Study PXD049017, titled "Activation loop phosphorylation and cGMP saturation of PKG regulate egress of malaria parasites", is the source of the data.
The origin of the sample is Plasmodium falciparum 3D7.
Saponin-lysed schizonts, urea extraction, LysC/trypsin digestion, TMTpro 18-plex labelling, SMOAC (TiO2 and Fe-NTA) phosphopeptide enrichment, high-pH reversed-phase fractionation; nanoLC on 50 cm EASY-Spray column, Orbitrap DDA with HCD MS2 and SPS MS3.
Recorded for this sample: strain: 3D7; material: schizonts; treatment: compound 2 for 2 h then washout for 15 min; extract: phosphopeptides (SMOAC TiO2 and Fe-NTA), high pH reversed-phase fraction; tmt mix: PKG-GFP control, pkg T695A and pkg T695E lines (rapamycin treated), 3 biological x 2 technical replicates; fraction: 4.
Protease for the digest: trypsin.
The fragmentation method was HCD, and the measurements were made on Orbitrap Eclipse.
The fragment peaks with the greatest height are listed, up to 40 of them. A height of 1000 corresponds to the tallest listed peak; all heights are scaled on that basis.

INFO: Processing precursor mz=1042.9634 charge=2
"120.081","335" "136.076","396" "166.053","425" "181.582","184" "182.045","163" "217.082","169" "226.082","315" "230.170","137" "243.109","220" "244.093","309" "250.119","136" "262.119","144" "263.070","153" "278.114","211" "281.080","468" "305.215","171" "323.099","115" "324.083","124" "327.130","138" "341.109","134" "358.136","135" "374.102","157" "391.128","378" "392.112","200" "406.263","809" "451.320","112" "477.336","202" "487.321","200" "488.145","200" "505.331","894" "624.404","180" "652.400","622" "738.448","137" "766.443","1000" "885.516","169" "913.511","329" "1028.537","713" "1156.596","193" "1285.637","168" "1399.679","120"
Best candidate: [TMTpro]-TVFNFDQENYNQDM[Oxidation]
Certainty: 99%
Lower-ranked matches: none
Modifications: a TMTpro tag on the N-terminus and oxidation on M14 | Molecular formula: C84[13C]7H130N20[15N]2O32S | Calculated monoisotopic mass: 2083.9118 Da | Protein's organism: Plasmodium falciparum
Annotation:
"120.081","335" [imm F] "136.076","396" [imm Y] "166.053","425" [y1] "181.582","184" [unknown] "182.045","163" [unknown] "217.082","169" [y2-CH4SO] "226.082","315" [unknown] "230.170","137" [unknown] "243.109","220" [internal-NQ] "244.093","309" [internal-DQ] "250.119","136" [internal-NY-CO] "262.119","144" [internal-FN] "263.070","153" [y2-H2O] "278.114","211" [internal-NY] "281.080","468" [y2] "305.215","171" [whole tag] "323.099","115" [unknown] "324.083","124" [unknown] "327.130","138" [unknown] "341.109","134" [unknown] "358.136","135" [internal-NQD] "374.102","157" [unknown] "391.128","378" [y3-H2O] "392.112","200" [y3-NH3] "406.263","809" [b1] "451.320","112" [unknown] "477.336","202" [a2] "487.321","200" [b2-H2O] "488.145","200" [unknown] "505.331","894" [b2] "624.404","180" [a3] "652.400","622" [b3] "738.448","137" [a4] "766.443","1000" [b4] "885.516","169" [a5] "913.511","329" [b5] "1028.537","713" [b6] "1156.596","193" [b7] "1285.637","168" [b8] "1399.679","120" [b9]